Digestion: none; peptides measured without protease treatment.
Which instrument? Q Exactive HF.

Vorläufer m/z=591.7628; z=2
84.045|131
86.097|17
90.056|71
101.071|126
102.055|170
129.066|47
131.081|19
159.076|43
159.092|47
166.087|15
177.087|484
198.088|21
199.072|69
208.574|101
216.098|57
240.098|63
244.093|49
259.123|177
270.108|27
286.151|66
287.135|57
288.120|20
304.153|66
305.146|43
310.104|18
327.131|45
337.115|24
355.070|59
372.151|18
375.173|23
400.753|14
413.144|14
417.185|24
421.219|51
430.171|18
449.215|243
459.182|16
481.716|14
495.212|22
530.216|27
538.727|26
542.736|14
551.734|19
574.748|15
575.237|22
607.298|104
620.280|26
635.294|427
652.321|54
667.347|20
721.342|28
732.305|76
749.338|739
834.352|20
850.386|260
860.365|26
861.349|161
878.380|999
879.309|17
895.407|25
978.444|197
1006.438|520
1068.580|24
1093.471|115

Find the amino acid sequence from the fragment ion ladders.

Taking the precursor at m/z 591.7628 with its charge of 2+, we get a neutral mass of 1181.511 Da.

y ladder (C-terminus first), start = water + proton (19.018):
y1 90.056: +71.038 = A
y2 177.087: +87.031 = S
y3 305.146: +128.059 = Q
Subtracting the last y ion from MH+: 877.37 = residues not identified by this step

b fragments, read from the N-terminus, starting with one proton (1.007):
b2 286.151: +285.144 = maybe E + R, or V + W; order not shown
b3 449.215: +163.064 = Y
b4 635.294: +186.079 = W
b5 749.338: +114.044 = N
b6 878.380: +129.042 = E
b7 1006.438: +128.058 = Q
b8 1093.471: +87.033 = S
Gap from the last b ion to MH+ - H2O: 71.04 = A

That gives [gap 285.144]YWNEQSA; these steps do not settle the rest.

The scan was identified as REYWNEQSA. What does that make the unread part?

285.144 = RE (calculated 285.144)
Whole peptide: calculated 1181.510 Da, measured 1181.511.

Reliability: confident, 99%
Marked peaks: 90.06 -> y1; 177.09 -> y2; 305.15 -> y3; 286.15 -> b2; 449.22 -> b3; 635.29 -> b4; 749.34 -> b5; 375.17 -> b5^2+; 878.38 -> b6; 1006.44 -> b7; 1093.47 -> b8; 159.08 -> y2-18; 287.14 -> y3-18; 288.12 -> y3-17; 530.22 -> y5-18; 732.31 -> b5-17; 860.37 -> b6-18; 861.35 -> b6-17; 495.21 -> b7-17^2+; 538.73 -> b8-17^2+; 421.22 -> a3; 607.30 -> a4; 721.34 -> a5; 850.39 -> a6; 978.44 -> a7; 198.09 -> internal QS-18; 216.10 -> internal QS; 244.09 -> internal NE; 372.15 -> internal NEQ; 430.17 -> internal WNE; 459.18 -> internal NEQS; 84.05 -> immonium E-18; 101.07 -> immonium Q; 102.06 -> immonium E; 159.09 -> immonium W